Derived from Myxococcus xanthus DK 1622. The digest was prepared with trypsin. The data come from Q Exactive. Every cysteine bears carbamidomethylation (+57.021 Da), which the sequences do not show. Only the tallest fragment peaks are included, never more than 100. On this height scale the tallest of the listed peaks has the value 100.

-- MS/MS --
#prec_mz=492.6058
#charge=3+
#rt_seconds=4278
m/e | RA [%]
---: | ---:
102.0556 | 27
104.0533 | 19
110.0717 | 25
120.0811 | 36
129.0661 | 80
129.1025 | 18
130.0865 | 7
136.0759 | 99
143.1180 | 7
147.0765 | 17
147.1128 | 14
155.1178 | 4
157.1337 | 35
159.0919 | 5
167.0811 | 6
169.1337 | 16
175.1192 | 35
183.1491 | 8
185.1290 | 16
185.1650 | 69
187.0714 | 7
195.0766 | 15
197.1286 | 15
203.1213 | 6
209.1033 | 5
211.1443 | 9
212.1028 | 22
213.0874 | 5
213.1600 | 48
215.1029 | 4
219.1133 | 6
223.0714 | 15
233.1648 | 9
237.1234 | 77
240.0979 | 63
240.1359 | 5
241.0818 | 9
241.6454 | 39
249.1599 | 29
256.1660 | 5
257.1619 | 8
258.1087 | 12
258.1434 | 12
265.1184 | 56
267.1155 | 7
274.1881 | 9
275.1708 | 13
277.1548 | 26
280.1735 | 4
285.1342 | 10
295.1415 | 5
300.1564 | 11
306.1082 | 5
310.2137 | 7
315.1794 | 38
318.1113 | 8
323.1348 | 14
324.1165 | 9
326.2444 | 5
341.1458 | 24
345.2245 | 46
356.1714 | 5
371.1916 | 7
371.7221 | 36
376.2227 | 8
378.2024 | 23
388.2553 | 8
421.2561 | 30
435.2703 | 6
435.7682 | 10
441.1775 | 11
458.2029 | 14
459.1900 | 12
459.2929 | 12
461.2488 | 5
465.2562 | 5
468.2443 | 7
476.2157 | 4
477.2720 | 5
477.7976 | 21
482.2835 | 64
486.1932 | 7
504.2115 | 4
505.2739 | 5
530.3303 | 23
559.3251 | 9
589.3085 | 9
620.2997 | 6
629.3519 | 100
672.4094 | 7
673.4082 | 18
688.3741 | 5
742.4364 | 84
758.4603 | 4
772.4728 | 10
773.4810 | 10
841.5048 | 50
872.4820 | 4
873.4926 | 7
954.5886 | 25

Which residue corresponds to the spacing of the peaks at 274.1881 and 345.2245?
The separation is 71.0364, consistent with alanine (A) at residue mass 71.0371.

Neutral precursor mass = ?
1474.796 Da, where the mass equals 3 times (m/z − 1.00728).

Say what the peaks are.
y1 175.1192
y2 274.1881
y3 345.2245
y4 482.2835
y4++ 241.6454
y5 629.3519
y5++ 315.1794
y6 742.4364
y6++ 371.7221
y7 841.5048
y7++ 421.2561
y8 954.5886
y8++ 477.7976
y9++ 559.3251
b2 258.1087
y2-NH3 257.1619
y4-NH3 465.2562
b2-H2O 240.0979
b2-NH3 241.0818
b3-H2O 341.1458
b4-H2O 504.2115
a1 102.0556
internal-LV-CO 185.1650
internal-HA 209.1033
internal-LV 213.1600
internal-TY-CO 237.1234
internal-YL-CO 249.1599
internal-TY 265.1184
internal-YL 277.1548
internal-FH 285.1342
internal-LVI 326.2444
internal-FHA 356.1714
internal-YLV 376.2227
internal-TYL 378.2024
internal-TYLV 477.2720
Imm-H 110.0717
Imm-F 120.0811
Imm-Y 136.0759

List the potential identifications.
{"EQTYLVIFHAVR": "near certain, 99%"}

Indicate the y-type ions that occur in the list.
y1, y2, y3, y4, y5, y6, y7, y8 and y9.